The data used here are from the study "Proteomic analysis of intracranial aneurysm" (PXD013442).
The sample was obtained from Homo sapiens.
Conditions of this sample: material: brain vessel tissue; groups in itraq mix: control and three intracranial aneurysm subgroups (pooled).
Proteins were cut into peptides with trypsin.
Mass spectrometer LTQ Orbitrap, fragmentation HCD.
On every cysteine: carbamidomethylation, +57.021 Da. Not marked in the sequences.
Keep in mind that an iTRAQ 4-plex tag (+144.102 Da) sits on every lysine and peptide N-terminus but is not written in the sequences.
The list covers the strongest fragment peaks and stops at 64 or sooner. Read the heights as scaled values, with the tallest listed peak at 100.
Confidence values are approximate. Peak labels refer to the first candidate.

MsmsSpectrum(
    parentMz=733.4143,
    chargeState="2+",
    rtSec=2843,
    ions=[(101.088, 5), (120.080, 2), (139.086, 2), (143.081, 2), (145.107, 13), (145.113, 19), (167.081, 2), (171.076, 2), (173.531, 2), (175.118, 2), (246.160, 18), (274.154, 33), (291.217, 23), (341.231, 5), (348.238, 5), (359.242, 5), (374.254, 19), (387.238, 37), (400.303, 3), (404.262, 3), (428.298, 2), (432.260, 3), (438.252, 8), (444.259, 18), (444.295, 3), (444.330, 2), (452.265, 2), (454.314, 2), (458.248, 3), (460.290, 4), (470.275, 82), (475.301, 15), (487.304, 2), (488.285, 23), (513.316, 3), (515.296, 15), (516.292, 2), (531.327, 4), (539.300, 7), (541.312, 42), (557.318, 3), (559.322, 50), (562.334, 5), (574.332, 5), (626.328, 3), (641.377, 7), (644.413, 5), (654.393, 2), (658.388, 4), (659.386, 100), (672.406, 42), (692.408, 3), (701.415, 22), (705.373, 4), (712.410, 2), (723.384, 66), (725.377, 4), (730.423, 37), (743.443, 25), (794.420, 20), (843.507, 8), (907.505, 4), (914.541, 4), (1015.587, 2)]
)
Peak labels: 659.386: y5-CH4SO; 470.275: b3-H2O; 723.384: y5; 559.322: b4; 541.312: b4-H2O; 672.406: b5; 730.423: y6-CH4SO; 387.238: b2; 274.154: b1; 743.443: b6; 291.217: y1; 488.285: b3; 701.415: parent-CH4SO++; 794.420: y6; 374.254: y2-CH4SO; 246.160: a1; 475.301: y3-CH4SO; 438.252: y2; 843.507: y7-CH4SO; 539.300: y3; 359.242: a2; 562.334: y4-CH4SO; 644.413: a5; 907.505: y7; 460.290: a3; 531.327: a4; 705.373: y5-H2O; 914.541: y8-CH4SO; 626.328: y4; 1015.587: y9-CH4SO; 654.393: b5-H2O
Peptide call: EITALAPSTM(+15.99)K
Assignment confidence: secure
Other contenders: nothing close
PTMs: oxidation on M10 | Chemical formula: C58[13C]6H112N14[15N]2O20S | Precursor error: +2.7 ppm | Bonds covered: 10 of 10 | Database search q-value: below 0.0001 | Measured neutral mass: 1464.814 Da